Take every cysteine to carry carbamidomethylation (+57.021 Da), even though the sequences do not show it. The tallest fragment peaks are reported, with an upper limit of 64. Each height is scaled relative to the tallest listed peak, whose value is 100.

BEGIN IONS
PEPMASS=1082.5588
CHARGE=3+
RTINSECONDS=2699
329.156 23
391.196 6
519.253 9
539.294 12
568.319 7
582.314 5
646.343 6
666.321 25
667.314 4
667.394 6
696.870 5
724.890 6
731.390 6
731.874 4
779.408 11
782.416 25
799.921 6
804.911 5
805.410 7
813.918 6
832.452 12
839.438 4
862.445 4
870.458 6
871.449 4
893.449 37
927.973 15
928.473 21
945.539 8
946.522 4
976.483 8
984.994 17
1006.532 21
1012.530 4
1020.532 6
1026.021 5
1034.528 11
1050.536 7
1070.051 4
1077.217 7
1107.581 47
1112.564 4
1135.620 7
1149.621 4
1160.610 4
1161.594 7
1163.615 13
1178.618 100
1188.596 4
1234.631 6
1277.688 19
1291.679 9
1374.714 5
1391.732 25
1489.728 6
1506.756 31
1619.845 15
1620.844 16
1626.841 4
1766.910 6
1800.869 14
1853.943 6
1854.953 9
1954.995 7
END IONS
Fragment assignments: 329.156 is b3+; 391.196 is y3+; 519.253 is y4+; 539.294 is b5+; 582.314 is b11++; 646.343 is b12++; 666.321 is y5+; 667.394 is b6+; 696.870 is b13++; 731.874 is b14-NH3++; 779.408 is y6+; 782.416 is b7+; 804.911 is b15-H2O++; 805.410 is b15-NH3++; 813.918 is b15++; 839.438 is b8+; 870.458 is b16++; 893.449 is y7+; 927.973 is b17++; 928.473 is b17++ isotope; 976.483 is b18-NH3++; 984.994 is b18++; 1006.532 is y8+; 1026.021 is b19-NH3++; 1034.528 is b19++; 1050.536 is b10+; 1070.051 is b20++; 1107.581 is y9+; 1135.620 is a11+; 1160.610 is y10-H2O+; 1161.594 is y10-NH3+; 1163.615 is b11+; 1178.618 is y10+; 1277.688 is y11+; 1291.679 is b12+; 1374.714 is b13-H2O+; 1391.732 is y12+; 1489.728 is y13-NH3+; 1506.756 is y13+; 1619.845 is y14+; 1620.844 is y14+ isotope; 1626.841 is b15+; 1766.910 is y15+; 1853.943 is y16+; 1854.953 is b17+; 1954.995 is y17+
Top hit: DGRPLKDGPNIQTSFLDNVATLNIFQTDR
ID confidence: confident
Calculated monoisotopic mass: 3244.6477 Da
Error: +2.1 ppm
Intensity explained: 85%
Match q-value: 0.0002
Observed mass: 3244.655 Da
Order taken from the database: D1-R3, P4-L5, P9-N10, T27-R29

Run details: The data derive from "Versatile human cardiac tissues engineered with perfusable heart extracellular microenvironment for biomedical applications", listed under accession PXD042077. The sample under study is from Sus scrofa domesticus. Conditions of this sample: material: decellularized heart extracellular matrix hydrogel. Digested with trypsin. The spectra come from Q Exactive HF, and fragmentation was by HCD.